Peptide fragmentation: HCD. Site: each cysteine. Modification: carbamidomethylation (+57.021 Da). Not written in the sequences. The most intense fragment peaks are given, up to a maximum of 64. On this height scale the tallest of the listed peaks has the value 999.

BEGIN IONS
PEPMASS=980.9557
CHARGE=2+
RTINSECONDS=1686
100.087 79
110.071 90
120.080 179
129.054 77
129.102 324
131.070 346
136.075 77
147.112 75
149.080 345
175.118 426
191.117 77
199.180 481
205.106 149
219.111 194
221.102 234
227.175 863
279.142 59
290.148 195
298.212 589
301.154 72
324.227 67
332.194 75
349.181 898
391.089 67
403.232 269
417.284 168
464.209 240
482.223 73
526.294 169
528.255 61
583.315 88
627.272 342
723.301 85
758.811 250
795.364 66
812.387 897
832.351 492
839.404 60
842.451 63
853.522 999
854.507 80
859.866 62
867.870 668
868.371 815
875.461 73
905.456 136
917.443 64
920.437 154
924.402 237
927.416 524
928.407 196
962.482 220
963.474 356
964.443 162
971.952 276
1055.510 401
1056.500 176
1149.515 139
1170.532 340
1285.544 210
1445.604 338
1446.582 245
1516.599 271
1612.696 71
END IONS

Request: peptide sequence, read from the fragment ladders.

Given a precursor m/z of 980.9557 and a charge of 2+, the neutral mass equals 1959.897 Da.

y series, C-terminal end first, starting from the mass of water plus a proton (19.018):
y1 175.118: +156.100 = R
y3 349.181: +174.063 = possibly S + S
y4 464.209: +115.028 = D
y5 627.272: +163.063 = Y
y7 812.387: +185.115 = a mass that would fit G + K
y8 927.416: +115.029 = D
y9 1055.510: +128.094 = K
y10 1170.532: +115.022 = D
y12 1445.604: +275.072 = a mass that would fit C(+57.02) + D
The whole peptide (MH+) lies 515.30 above the last y ion, matching a gap of unknown composition

From a start of one proton (1.007), the b ions read from the N-terminal end:
b2 227.175: +226.168 = possibly L/I + L/I
b3 298.212: +71.037 = A
b ion 1149.515: +851.303 = a gap of unknown composition

Between the cleavages of b 298.212 and y 1445.604, by the precursor mass: 218.10 = a mass that would fit A + F

These steps get as far as [226.168 Da]A[218.10 Da][275.072 Da]DKD[185.115 Da]YD[174.063 Da]R, leaving the gaps open.

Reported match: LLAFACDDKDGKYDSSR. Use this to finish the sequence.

226.168: LL, 226.168 by calculation
218.10: FA, 218.106 by calculation
275.072: C(+57.02)D, 275.058 by calculation
185.115: GK, 185.116 by calculation
174.063: SS, 174.064 by calculation
Its calculated mass is 1959.900 Da, and the precursor gives 1959.897.

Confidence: high
Ions assigned: 175.118 -> y_1, 349.181 -> y_3, 464.209 -> y_4, 627.272 -> y_5, 812.387 -> y_7, 927.416 -> y_8, 1055.510 -> y_9, 528.255 -> y_9²⁺, 1170.532 -> y_10, 1445.604 -> y_12, 723.301 -> y_12²⁺, 758.811 -> y_13²⁺, 832.351 -> y_14²⁺, 867.870 -> y_15²⁺, 924.402 -> y_16²⁺, 227.175 -> b_2, 298.212 -> b_3, 1149.515 -> b_10, 795.364 -> y_7-NH3, 199.180 -> a_2, 971.952 -> p-H2O²⁺, 191.117 -> int. AF-CO, 219.111 -> int. AF, 290.148 -> int. AFA, 332.194 -> int. LAF, 391.089 -> int. CDD, 403.232 -> int. LAFA, 120.080 -> Imm-F, 136.075 -> Imm-Y, 868.371 -> y_15²⁺+i